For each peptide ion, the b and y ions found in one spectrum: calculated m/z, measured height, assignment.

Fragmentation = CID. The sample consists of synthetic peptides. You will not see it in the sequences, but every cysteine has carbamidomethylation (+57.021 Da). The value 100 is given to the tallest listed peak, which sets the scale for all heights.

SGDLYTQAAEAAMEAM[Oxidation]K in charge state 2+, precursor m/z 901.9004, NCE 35
	1656.688 : 10 = b16
	1509.653 : 7 = b15
	1438.615 : 25 = b14
	1430.629 : 26 = y13
	1309.573 : 33 = b13
	1267.566 : 100 = y12
	1178.532 : 42 = b12
	1166.518 : 47 = y11
	1107.495 : 35 = b11
	1038.459 : 87 = y10
	1036.458 : 35 = b10
	967.422 : 93 = y9
	907.416 : 3 = b9
	836.378 : 40 = b8
	829.874 : 2 = y15^2
	772.360 : 9 = y14^2
	767.343 : 75 = y7
	765.341 : 19 = b7
	715.818 : 6 = y13^2
	696.305 : 67 = y6
	637.283 : 14 = b6
	634.286 : 3 = y12^2
	625.268 : 65 = y5
	583.763 : 2 = y11^2
	536.235 : 24 = b5
	519.733 : 2 = y10^2
	494.228 : 39 = y4
	484.215 : 2 = y9^2
	373.172 : 7 = b4
	365.185 : 21 = y3
	294.148 : 5 = y2
	260.088 : 3 = b3

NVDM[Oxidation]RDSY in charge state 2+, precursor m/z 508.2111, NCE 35
	834.341 : 11 = b7
	802.304 : 83 = y6
	747.309 : 4 = b6
	687.277 : 9 = y5
	632.282 : 2 = b5
	540.241 : 3 = y4
	476.181 : 100 = b4
	451.190 : 11 = y7^2
	417.674 : 19 = b7^2
	401.655 : 3 = y6^2
	329.146 : 3 = b3
	269.113 : 4 = y2
	214.119 : 20 = b2
	182.081 : 7 = y1

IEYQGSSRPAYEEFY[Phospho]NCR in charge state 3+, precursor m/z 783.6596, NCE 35
	1428.529 : 4 = y10
	1381.638 : 3 = b12
	1260.439 : 3 = y8
	1252.596 : 3 = b11
	1118.444 : 8 = y17^2
	1097.376 : 5 = y7
	1089.532 : 7 = b10
	1087.930 : 3 = b17^2
	1053.922 : 85 = y16^2
	1007.915 : 1 = b16^2
	972.391 : 3 = y15^2
	968.333 : 5 = y6
	950.893 : 9 = b15^2
	921.442 : 23 = b8
	908.361 : 100 = y14^2
	879.851 : 24 = y13^2
	839.291 : 23 = y5
	836.335 : 20 = y12^2
	829.378 : 8 = b14^2
	792.819 : 9 = y11^2
	765.341 : 5 = b7
	755.844 : 9 = b13^2
	714.768 : 48 = y10^2
	692.222 : 33 = y4
	691.323 : 24 = b12^2
	678.309 : 3 = b6
	630.723 : 5 = y8^2
	626.801 : 7 = b11^2
	591.277 : 5 = b5
	549.192 : 3 = y7^2
	545.270 : 5 = b10^2
	534.256 : 11 = b4
	484.670 : 4 = y6^2
	461.225 : 4 = b8^2
	449.193 : 8 = y3
	420.149 : 8 = y5^2
	406.197 : 12 = b3
	335.150 : 4 = y2
	243.134 : 19 = b2

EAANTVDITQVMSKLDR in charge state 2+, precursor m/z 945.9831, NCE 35
	1716.847 : 14 = b16
	1619.842 : 3 = y14
	1601.820 : 1 = b15
	1505.799 : 10 = y13
	1488.736 : 4 = b14
	1404.752 : 28 = y12
	1360.641 : 1 = b13
	1305.683 : 100 = y11
	1273.609 : 3 = b12
	1190.656 : 40 = y10
	1142.569 : 11 = b11
	1077.572 : 69 = y9
	1043.500 : 3 = b10
	976.524 : 22 = y8
	915.442 : 19 = b9
	881.462 : 29 = y16^2
	858.927 : 3 = b16^2
	848.466 : 39 = y7
	845.943 : 30 = y15^2
	814.394 : 8 = b8
	810.425 : 28 = y14^2
	801.414 : 7 = b15^2
	753.403 : 11 = y13^2
	749.397 : 42 = y6
	744.872 : 2 = b14^2
	702.879 : 4 = y12^2
	701.310 : 6 = b7
	653.345 : 7 = y11^2
	618.357 : 26 = y5
	595.832 : 6 = y10^2
	586.283 : 3 = b6
	539.290 : 2 = y9^2
	531.325 : 8 = y4
	487.215 : 1 = b5
	403.230 : 7 = y3
	386.167 : 2 = b4
	290.146 : 2 = y2

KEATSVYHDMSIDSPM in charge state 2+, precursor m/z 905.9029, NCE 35
	1682.704 : 4 = y15
	1564.695 : 47 = b14
	1553.661 : 3 = y14
	1482.624 : 5 = y13
	1477.663 : 39 = b13
	1381.576 : 5 = y12
	1362.636 : 23 = b12
	1294.544 : 7 = y11
	1249.552 : 11 = b11
	1195.476 : 26 = y10
	1162.520 : 27 = b10
	1032.412 : 34 = y9
	1031.479 : 19 = b9
	916.452 : 14 = b8
	895.354 : 4 = y8
	841.855 : 100 = y15^2
	831.377 : 36 = b15^2
	782.851 : 70 = b14^2
	780.327 : 18 = y7
	779.393 : 19 = b7
	777.334 : 7 = y14^2
	739.335 : 49 = b13^2
	691.292 : 3 = y12^2
	681.822 : 9 = b12^2
	649.286 : 11 = y6
	647.776 : 4 = y11^2
	625.280 : 7 = b11^2
	616.330 : 20 = b6
	598.242 : 8 = y10^2
	581.763 : 3 = b10^2
	562.254 : 3 = y5
	517.262 : 3 = b5
	458.730 : 9 = b8^2
	449.170 : 8 = y4
	430.230 : 3 = b4
	334.143 : 18 = y3
	329.182 : 3 = b3

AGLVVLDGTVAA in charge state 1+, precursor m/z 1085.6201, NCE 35
	996.572 : 96 = b11
	925.535 : 100 = b10
	826.467 : 41 = b9
	725.419 : 7 = b8
	668.398 : 19 = b7
	646.341 : 7 = y7
	553.371 : 11 = b6
	440.287 : 4 = b5

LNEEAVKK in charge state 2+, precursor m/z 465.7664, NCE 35
	817.441 : 21 = y7
	784.420 : 13 = b7
	703.398 : 100 = y6
	656.325 : 21 = b6
	574.356 : 48 = y5
	557.257 : 15 = b5
	486.219 : 11 = b4
	445.313 : 73 = y4
	409.224 : 87 = y7^2
	392.714 : 14 = b7^2
	374.276 : 16 = y3
	357.177 : 18 = b3
	352.203 : 6 = y6^2
	287.682 : 4 = y5^2
	275.208 : 18 = y2
	228.134 : 42 = b2
	223.160 : 2 = y4^2
	147.113 : 25 = y1

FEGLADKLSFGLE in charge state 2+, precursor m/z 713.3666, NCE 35
	1278.673 : 20 = b12
	1165.589 : 42 = b11
	1149.615 : 52 = y11
	1108.567 : 50 = b10
	1092.594 : 6 = y10
	979.509 : 100 = y9
	961.499 : 57 = b9
	908.472 : 57 = y8
	874.467 : 39 = b8
	793.445 : 20 = y7
	761.383 : 29 = b7
	665.350 : 17 = y6
	639.832 : 76 = y12^2
	633.288 : 20 = b6
	583.298 : 28 = b11^2
	575.311 : 16 = y11^2
	554.787 : 5 = b10^2
	552.266 : 32 = y5
	546.800 : 4 = y10^2
	518.261 : 18 = b5
	490.258 : 10 = y9^2
	481.253 : 2 = b9^2
	465.234 : 28 = y4
	454.740 : 2 = y8^2
	447.224 : 19 = b4
	437.737 : 1 = b8^2
	397.226 : 3 = y7^2
	381.195 : 3 = b7^2
	334.140 : 26 = b3
	318.166 : 14 = y3
	277.118 : 23 = b2
	261.145 : 9 = y2

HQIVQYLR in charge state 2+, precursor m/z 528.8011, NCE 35
	919.536 : 45 = y7
	882.483 : 4 = b7
	791.477 : 100 = y6
	769.399 : 2 = b6
	678.393 : 35 = y5
	606.336 : 3 = b5
	579.325 : 13 = y4
	478.277 : 6 = b4
	460.272 : 6 = y7^2
	451.266 : 44 = y3
	379.209 : 9 = b3
	339.700 : 2 = y5^2
	288.203 : 3 = y2
	266.125 : 29 = b2
	175.119 : 3 = y1

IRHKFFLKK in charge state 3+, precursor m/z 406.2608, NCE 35
	942.567 : 6 = b7
	682.429 : 22 = y5
	535.835 : 94 = b8^2
	535.360 : 44 = y4
	471.787 : 28 = b7^2
	415.245 : 11 = b6^2
	388.292 : 22 = y3
	341.718 : 100 = y5^2
	270.192 : 11 = b2
	268.184 : 94 = y4^2
	147.113 : 17 = y1